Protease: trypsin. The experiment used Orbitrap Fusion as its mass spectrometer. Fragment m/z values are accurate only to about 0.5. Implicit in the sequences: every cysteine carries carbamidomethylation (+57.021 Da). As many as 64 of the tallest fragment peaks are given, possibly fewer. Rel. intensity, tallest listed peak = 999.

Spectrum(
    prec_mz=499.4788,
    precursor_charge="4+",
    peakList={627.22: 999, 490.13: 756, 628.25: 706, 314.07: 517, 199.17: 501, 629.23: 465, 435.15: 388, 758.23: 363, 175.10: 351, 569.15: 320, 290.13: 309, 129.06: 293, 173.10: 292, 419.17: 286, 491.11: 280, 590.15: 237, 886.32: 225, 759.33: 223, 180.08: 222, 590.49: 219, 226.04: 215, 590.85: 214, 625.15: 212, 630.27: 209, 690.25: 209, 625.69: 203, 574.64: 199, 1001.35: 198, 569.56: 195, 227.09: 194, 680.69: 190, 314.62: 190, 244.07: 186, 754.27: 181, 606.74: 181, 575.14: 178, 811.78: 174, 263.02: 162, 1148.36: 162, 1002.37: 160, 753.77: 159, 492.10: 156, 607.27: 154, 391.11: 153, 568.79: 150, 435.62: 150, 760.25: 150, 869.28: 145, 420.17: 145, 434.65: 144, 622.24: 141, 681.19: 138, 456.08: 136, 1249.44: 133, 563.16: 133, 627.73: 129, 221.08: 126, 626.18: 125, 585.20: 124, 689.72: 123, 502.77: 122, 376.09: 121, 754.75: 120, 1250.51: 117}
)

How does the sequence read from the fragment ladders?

The neutral mass is 1993.886 Da for the 4+ precursor at m/z 499.4788.

Reading from the C-terminal end, the y series starts at water plus a proton (19.018):
y1 175.10: +156.08 = R
y2 290.13: +115.03 = D
y3 419.17: +129.04 = E
y4 490.13: +70.96 = A
y5 627.22: +137.09 = H
y6 758.23: +131.01 = M
y7 886.32: +128.09 = K/Q
y8 1001.35: +115.03 = D
y9 1148.36: +147.01 = F
y10 1249.44: +101.08 = T
Step from the last y ion to MH+: 745.45 = unidentified residues

Partial sequence: {745.45}TFD(K/Q)MHAEDR.

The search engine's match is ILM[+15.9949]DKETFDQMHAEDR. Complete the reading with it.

745.45: ILM[+15.9949]DKE, 745.368 by calculation
Its calculated mass is 1993.887 Da, and the precursor gives 1993.886.

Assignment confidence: firm, 99%
Explained peaks: y1+ (175.10), a2+ (199.17), y2+ (290.13), y5++ (314.07), y3+ (419.17), y4+ (490.13), y4+ M+1 (491.11), b14+++ (569.15), y9++ (574.64), y14+++ (590.49), y10++ (625.15), y5+ (627.22), y11++ (690.25), y12++ (754.27), y6+ (758.23), y6+ M+1 (759.33), y13++ (811.78), y7-NH3+ (869.28), y7+ (886.32), y8+ (1001.35), y8+ M+1 (1002.37), y9+ (1148.36), y10+ (1249.44), y10+ M+1 (1250.51)